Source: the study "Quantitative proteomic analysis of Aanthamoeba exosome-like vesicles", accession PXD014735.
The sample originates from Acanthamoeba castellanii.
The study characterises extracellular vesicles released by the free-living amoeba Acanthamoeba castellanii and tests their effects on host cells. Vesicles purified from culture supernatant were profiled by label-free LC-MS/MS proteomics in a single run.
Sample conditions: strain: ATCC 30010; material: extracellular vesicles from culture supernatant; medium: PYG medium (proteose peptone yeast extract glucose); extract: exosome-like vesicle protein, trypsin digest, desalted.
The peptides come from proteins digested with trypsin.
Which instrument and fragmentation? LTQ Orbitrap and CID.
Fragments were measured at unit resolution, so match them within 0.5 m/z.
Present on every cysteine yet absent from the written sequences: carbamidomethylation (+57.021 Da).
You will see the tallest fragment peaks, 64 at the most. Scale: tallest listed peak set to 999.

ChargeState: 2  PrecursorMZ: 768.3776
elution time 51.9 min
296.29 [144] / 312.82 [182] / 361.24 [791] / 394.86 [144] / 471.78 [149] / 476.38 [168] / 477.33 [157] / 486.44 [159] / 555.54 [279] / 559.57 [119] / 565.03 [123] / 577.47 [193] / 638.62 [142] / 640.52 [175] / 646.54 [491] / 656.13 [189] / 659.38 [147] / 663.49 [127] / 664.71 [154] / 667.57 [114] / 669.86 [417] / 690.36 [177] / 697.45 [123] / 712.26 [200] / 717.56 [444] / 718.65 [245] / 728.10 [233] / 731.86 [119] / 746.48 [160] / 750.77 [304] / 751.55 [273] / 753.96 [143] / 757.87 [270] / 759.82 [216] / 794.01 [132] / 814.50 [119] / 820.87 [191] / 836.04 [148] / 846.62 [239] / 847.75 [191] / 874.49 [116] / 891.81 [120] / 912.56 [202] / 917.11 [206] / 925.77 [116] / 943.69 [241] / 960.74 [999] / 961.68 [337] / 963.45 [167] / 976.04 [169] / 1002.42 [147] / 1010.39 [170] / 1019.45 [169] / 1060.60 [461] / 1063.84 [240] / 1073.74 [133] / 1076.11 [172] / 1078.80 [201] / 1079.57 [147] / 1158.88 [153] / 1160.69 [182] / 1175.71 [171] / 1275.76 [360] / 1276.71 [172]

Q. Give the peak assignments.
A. y(8) (960.74) | y(2) (361.24) | y(5) (646.54) | b(10) (1060.60) | y(6) (717.56) | y(11) (1275.76) | y(8) M+1 (961.68) | y(6) M+1 (718.65) | y(7) (846.62) | precursor-H2O++ (759.82) | y(10) (1160.69) | y(11) M+1 (1276.71) | b(11) (1175.71) | y(3) (476.38) | y(11)++ (638.62) | y(9) (1073.74)

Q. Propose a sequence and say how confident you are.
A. {"IFDSLNEAGLDWR": "firm, 99%"}

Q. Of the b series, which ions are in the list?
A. b10 and b11.

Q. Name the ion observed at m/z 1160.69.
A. Ion y(10) is the peak at m/z 1160.69: the last 10 residues (SLNEAGLDWR), charge 1+.